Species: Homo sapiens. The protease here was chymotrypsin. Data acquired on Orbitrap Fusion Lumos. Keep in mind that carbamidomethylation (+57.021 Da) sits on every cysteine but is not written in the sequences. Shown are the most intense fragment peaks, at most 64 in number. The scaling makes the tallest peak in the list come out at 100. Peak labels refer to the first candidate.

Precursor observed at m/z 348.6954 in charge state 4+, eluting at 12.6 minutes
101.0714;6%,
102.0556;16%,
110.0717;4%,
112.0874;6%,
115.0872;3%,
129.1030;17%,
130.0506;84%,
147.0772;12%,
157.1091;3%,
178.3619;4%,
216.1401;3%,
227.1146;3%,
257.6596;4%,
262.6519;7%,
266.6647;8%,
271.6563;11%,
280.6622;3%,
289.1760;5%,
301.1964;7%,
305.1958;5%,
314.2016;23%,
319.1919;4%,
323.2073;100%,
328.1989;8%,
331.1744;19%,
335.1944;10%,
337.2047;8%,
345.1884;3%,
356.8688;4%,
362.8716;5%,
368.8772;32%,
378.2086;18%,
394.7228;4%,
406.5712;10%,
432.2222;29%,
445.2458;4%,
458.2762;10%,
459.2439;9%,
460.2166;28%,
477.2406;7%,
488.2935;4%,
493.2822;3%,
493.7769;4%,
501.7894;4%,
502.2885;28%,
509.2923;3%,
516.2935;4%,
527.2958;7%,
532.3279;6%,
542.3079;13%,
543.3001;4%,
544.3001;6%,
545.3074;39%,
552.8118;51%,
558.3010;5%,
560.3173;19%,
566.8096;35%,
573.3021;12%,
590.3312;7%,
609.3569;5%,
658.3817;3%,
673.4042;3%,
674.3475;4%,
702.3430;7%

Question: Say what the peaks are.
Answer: y1 +Q (147.08) | y4 +REI (545.31) | b5 (560.32) | b5++ (280.66) | b6 +I (673.40) | b6++ (337.20) | b9++ +SSR (502.29) | b9+++ (335.19) | b10++ +E (566.81) | b10+++ (378.21) | y1-NH3 (130.05) | y4-H2O (527.30) | y6-NH3 (702.34) | b5-H2O (542.31) | b5-H2O++ (271.66) | b6-H2O++ (328.20) | b9-H2O++ (493.28) | b9-NH3++ (493.78) | b10-NH3++ (558.30) | internal-SSR (331.17) | internal-RST (345.19) | internal-RSTI (458.28) | internal-SSRE (460.22) | imm(Q) (101.07) | imm(E) (102.06) | imm(R-NH3) (112.09)

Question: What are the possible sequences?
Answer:
1) SKRSTISSREIQ (prob. 99%)